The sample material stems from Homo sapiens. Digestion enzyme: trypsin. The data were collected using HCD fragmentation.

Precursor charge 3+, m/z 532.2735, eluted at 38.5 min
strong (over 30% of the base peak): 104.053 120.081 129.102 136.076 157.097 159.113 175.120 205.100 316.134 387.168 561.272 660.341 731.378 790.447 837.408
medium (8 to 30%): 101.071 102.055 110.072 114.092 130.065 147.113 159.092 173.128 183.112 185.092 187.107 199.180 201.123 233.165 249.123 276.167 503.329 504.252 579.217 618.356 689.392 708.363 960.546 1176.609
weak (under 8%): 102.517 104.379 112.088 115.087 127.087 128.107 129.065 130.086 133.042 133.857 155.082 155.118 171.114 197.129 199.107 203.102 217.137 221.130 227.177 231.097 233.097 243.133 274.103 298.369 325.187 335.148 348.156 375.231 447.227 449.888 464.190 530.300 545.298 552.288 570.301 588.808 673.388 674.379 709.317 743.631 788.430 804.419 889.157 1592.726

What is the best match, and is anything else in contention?
SVTMTDGLTADKVTR
Estimated confidence: confident

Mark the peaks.
y1 at 175.120, y2 at 276.167, y3 at 375.231, y4 at 503.329, y5 at 618.356, y6 at 689.392, y7 at 790.447, y9 at 960.546, y11 at 1176.609, y11^2+ at 588.808, b2 at 187.107, b13^2+ at 660.341, a2 at 159.113, TDG internal at 274.103, M immonium at 104.053, R-NH3 immonium at 112.088

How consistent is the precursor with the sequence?
Compared with the calculated m/z (532.2750), the error amounts to -2.8 ppm.

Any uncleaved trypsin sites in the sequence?
Yes, 1: after K12.

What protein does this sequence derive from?
SH2 domain-containing protein 3C (SH2D3C, Q8N5H7), residues 359 to 373.